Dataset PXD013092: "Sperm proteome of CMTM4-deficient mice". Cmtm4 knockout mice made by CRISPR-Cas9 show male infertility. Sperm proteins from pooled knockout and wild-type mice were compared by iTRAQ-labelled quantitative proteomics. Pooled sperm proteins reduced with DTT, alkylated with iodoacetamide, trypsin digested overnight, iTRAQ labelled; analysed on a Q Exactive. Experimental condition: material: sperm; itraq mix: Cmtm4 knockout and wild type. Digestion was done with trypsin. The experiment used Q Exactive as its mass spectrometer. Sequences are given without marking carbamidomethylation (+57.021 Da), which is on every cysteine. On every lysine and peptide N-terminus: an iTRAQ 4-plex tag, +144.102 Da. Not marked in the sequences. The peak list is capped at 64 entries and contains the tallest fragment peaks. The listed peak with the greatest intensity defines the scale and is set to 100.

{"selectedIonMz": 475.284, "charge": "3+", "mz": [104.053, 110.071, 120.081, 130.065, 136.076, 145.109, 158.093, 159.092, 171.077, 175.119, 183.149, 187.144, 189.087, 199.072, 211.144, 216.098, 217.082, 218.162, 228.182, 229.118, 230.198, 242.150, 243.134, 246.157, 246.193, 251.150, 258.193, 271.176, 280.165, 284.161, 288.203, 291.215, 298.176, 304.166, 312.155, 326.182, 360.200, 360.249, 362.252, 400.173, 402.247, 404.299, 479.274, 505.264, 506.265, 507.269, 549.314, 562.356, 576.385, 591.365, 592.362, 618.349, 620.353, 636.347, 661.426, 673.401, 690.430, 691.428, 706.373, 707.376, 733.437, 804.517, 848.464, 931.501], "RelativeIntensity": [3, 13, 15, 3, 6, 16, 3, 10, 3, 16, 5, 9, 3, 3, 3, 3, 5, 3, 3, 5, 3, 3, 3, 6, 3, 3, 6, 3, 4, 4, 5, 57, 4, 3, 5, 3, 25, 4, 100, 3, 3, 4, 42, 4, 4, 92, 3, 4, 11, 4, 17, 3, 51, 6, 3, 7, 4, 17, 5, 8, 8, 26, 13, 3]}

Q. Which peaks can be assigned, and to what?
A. 120.081 imm. F, 145.109 cleaved tag, 189.087 int. DT-CO, 199.072 int. DT-H2O, 217.082 int. DT, 218.162 a1, 229.118 int. ID, 246.157 b1, 291.215 y1, 360.200 b2, 362.252 y2, 479.274 a3, 507.269 b3, 576.385 y4, 592.362 a4, 620.353 b4, 673.401 y5-H2O, 733.437 b5, 848.464 b6, 931.501 b7-H2O

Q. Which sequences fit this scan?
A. TNFLIDTIAK
Confidence: 0.99

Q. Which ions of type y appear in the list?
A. y1, y2 and y4.

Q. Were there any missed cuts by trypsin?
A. Missed sites: 0.